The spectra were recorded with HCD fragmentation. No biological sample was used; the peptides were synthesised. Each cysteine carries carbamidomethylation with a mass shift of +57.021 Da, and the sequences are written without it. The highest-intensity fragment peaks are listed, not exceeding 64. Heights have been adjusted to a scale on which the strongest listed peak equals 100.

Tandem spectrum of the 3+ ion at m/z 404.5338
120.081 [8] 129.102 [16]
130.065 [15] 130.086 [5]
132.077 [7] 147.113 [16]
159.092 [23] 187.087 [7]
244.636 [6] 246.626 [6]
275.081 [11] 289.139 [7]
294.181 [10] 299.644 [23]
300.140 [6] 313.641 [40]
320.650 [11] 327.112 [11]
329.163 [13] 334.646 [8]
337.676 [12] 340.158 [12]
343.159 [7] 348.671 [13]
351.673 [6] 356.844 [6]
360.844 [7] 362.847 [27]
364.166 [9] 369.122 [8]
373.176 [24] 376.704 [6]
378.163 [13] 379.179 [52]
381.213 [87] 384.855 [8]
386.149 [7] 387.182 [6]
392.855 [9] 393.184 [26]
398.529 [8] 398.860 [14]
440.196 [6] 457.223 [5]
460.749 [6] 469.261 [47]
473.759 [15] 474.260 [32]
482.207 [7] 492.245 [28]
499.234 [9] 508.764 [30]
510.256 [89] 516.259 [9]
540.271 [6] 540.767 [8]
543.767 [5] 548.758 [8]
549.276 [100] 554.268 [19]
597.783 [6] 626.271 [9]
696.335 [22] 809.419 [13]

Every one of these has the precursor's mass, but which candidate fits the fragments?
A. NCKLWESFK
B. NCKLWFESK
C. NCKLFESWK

NCKLWESFK, labeled A. Matched b and y fragment ions: 12 for A, 10 for B and 8 for C.

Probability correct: 99%
Fragment assignments: y1 = 147.11; y2 = 294.18; y3 = 381.21; y4 = 510.26; y5 = 696.34; y5(2+) = 348.67; y6 = 809.42; y7(2+) = 469.26; y8(2+) = 549.28; b2 = 275.08; b4 = 516.26; b5(2+) = 351.67; y1-H2O = 129.10; y1-NH3 = 130.09; y4-H2O = 492.25; y4-H2O(2+) = 246.63; y5-NH3(2+) = 340.16; y7-NH3(2+) = 460.75; y8-H2O(2+) = 540.27; y8-NH3(2+) = 540.77; b3-NH3 = 386.15; b4-NH3 = 499.23; b5-NH3(2+) = 343.16; precursor-H2O(3+) = 398.53; precursor-NH3(3+) = 398.86; Imm-F = 120.08; Imm-W = 159.09